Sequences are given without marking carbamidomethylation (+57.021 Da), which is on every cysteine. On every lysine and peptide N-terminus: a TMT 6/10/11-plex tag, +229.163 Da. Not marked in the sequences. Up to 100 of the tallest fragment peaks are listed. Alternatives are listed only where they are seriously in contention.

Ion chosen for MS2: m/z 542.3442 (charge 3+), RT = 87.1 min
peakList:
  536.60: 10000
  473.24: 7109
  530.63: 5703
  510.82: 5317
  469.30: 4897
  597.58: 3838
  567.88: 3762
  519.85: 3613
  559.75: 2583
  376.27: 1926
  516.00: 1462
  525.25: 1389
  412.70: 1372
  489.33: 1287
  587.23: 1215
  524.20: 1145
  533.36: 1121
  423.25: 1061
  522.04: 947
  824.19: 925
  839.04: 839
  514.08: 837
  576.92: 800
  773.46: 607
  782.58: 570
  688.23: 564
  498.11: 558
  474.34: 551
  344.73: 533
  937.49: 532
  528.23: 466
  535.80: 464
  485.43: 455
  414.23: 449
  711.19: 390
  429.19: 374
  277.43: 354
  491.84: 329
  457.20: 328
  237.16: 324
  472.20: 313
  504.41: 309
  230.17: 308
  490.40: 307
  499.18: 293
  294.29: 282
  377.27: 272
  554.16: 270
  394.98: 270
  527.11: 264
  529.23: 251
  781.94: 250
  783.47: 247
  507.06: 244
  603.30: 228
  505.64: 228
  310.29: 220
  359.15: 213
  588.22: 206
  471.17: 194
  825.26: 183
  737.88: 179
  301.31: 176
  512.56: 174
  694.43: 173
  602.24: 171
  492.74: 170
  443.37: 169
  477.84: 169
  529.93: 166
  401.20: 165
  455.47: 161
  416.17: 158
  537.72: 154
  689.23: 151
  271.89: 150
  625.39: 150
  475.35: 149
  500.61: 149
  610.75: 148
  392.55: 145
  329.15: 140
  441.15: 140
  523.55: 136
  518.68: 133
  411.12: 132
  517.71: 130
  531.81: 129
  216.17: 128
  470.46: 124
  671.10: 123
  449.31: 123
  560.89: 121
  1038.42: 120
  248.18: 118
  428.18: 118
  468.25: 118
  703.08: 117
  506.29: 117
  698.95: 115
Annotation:
ion	m/z
y1 +K	376.27
y2 +P	473.24
y3 +N	587.23
y4 +T	688.23
b5	824.19
b5^2	412.70
b6 +I	937.49
b6^2	469.30
b7^2 +T	519.85
b8^2 +N	576.92
y1-NH3	359.15
b7-H2O^2	510.82
b8-H2O^2	567.88
prec-H2O^3	536.60
y1 M+1	377.27
y2 M+1	474.34
y3 M+1	588.22
y4 M+1	689.23
b5 M+1	825.26
Putative peptide: WPVVLITNPK
Estimated probability: 99%
Other candidates: -
Theoretical neutral mass: 1624.0118 Da; Precursor error: -0.6 ppm; Matched intensity: 53%; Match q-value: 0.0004; Taxon: Mus musculus; Order taken from the database: W1-L5

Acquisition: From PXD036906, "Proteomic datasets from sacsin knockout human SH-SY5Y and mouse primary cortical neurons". The analysed material came from Mus musculus. Proteins were proteolysed with trypsin. The fragments were produced by CID. Low-resolution MS/MS; allow 0.5 m/z on fragment masses.